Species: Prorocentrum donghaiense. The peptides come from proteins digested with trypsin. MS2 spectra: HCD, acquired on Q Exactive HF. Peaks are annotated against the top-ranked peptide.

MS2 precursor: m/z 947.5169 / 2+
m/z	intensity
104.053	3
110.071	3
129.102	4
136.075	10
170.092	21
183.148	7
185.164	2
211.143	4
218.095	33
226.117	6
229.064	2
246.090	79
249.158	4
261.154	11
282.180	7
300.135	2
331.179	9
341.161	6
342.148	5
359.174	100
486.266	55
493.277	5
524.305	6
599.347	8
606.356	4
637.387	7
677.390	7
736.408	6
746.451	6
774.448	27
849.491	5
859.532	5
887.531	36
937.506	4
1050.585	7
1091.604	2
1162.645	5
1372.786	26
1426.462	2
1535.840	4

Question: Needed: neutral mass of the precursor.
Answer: 1893.019 Da. Working: subtract the proton mass 1.00728 from the m/z, then multiply by 2.

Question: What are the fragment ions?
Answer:
mz,ion
261.15,y2
486.27,y4
599.35,y5
736.41,y6
849.49,y7
1091.60,y9
1162.65,y10
1372.79,y12
1535.84,y13
246.09,b2
359.17,b3
129.10,y1-H2O
229.06,b2-NH3
341.16,b3-H2O
342.15,b3-NH3
218.10,a2
331.18,a3
183.15,internal PL-CO
211.14,internal PL
226.12,internal PQ
282.18,internal PLA
493.28,internal LELH
524.31,internal PLALE
637.39,internal PLALEL
104.05,M immonium
110.07,H immonium
136.08,Y immonium

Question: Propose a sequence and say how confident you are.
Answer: NMLYPLALELHIPQNK, probability 99%

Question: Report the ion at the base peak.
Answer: The peak at m/z 359.174 is the ion b3, which here means the first 3 residues (NML), charge 1+.